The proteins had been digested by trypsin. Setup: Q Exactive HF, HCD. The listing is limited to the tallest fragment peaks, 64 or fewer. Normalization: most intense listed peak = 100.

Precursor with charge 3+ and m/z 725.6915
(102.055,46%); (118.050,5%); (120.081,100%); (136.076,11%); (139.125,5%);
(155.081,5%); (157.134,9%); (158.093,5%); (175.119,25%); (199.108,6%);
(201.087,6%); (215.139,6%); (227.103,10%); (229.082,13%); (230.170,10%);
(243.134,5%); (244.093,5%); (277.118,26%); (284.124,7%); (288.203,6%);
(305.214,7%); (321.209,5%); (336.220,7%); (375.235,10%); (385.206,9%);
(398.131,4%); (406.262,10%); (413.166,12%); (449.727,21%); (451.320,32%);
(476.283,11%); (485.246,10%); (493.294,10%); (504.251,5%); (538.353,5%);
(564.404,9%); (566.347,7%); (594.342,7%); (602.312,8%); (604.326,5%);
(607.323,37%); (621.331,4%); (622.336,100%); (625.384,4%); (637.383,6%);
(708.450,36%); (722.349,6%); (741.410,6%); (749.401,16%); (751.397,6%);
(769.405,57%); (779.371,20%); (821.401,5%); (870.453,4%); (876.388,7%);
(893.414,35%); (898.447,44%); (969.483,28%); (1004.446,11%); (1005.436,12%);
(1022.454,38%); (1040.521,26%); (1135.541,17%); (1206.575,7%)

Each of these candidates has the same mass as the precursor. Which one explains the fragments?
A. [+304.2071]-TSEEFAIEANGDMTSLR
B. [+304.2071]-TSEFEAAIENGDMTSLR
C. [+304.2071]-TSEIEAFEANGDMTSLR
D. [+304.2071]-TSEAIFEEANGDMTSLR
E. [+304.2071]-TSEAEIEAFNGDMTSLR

Which one? B, [+304.2071]-TSEFEAAIENGDMTSLR. Ion matches (b and y): 14 for A, 18 for B, 11 for C, 11 for D and 11 for E.

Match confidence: 0.99
Peak identities:
102.055,immonium E
120.081,immonium F
158.093,y1-NH3
175.119,y1
201.087,int EA
215.139,int IE-CO
243.134,int IE
244.093,int EN
277.118,int EF
288.203,y2
305.214,cleaved tag
375.235,y3
385.206,int EAAI
406.262,b1
476.283,y4
493.294,b2
594.342,a3
604.326,b3-H2O
607.323,y5
622.336,b3
722.349,y6
741.410,a4
751.397,b4-H2O
769.405,b4
779.371,y7
870.453,a5
876.388,y8-NH3
893.414,y8
898.447,b5
969.483,b6
1004.446,y9-H2O
1005.436,y9-NH3
1022.454,y9
1040.521,b7
1135.541,y10
1206.575,y11